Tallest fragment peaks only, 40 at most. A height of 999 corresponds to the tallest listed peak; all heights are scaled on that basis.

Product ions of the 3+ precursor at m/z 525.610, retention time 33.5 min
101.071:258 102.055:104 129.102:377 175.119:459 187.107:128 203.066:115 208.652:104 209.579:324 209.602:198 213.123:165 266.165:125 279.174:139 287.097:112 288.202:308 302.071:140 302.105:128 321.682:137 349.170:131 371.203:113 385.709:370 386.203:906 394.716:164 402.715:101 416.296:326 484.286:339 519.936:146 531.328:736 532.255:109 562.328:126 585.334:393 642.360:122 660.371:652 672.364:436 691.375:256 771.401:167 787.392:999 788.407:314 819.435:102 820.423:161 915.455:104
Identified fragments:
imm Q	101.07
imm E	102.06
y1	175.12
int(SD)	203.07
y3++	208.65
y4++	266.17
y2	288.20
y5-H2O++	321.68
b3	371.20
y6-H2O++	385.71
y6-NH3++	386.20
y6++	394.72
y3	416.30
b4	484.29
p-NH3+++	519.94
y4	531.33
b5	585.33
y5-H2O	642.36
y5	660.37
b6	672.36
y6-NH3	771.40
b7	787.39
b8	915.46
ID: VRDLTSDQEDKIR
ID confidence: 99%
Mods: none
Formula: C64H111N21O25
Theoretical neutral mass: 1573.8060 Da
Share of listed intensity explained: 72%
Bonds covered: 10 of 12
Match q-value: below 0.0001
Protein: Small ribosomal subunit protein uS13 (rpsM, A0A3Q8C8L9)
Location: 45-57
Taxon: Liquorilactobacillus hordei
Precursor neutral mass: 1573.808 Da
Residues whose order the peaks leave open: V1-D3

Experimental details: Sample conditions: organism: Liquorilactobacillus hordei; strain: TMW 1.1822; material: whole culture cells; treatment: none (single culture); time: 10 hour; medium: water kefir medium. Proteolysis was carried out with trypsin. Recorded with HCD fragmentation (instrument: Q Exactive HF).